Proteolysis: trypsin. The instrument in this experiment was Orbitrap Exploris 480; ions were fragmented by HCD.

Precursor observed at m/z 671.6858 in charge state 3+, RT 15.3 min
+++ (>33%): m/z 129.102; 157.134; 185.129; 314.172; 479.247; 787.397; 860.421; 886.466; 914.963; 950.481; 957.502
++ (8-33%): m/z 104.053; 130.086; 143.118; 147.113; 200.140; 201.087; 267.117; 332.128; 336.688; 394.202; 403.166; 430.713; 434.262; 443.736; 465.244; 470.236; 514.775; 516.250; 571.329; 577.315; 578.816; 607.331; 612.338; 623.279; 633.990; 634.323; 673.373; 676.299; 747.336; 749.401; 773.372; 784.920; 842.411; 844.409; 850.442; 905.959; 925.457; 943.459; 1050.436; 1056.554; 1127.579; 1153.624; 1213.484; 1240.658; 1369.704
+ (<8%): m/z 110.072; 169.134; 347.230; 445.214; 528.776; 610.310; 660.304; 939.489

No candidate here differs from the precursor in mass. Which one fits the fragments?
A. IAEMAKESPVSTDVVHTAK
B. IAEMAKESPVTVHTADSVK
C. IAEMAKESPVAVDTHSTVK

Answer: C
Matching b and y ions: 21 for A, 21 for B and 26 for C.

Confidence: 99%
Matched peaks:
imm(M)	104.053
imm(H)	110.072
y1-H2O	129.102
y1-NH3	130.086
y1	147.113
a2	157.134
b2	185.129
int AK	200.140
int AE	201.087
b3	314.172
int AEM	332.128
y6++	336.688
y3	347.230
y7++	394.202
int AEMA	403.166
b8++	430.713
y4	434.262
y8++	443.736
b4	445.214
b9-H2O++	470.236
b5	516.250
b10++	528.776
y11++	577.315
y17+++	610.310
y18+++	633.990
y18+++ M+1	634.323
y14++	749.401
y15++	784.920
y7	787.397
b8-H2O	842.411
y16++	850.442
b8	860.421
y8	886.466
y17-H2O++	905.959
y17++	914.963
b18-NH3++	925.457
y9-H2O	939.489
y18++	950.481
y9	957.502
b11	1127.579
y11	1153.624
y12	1240.658
y13	1369.704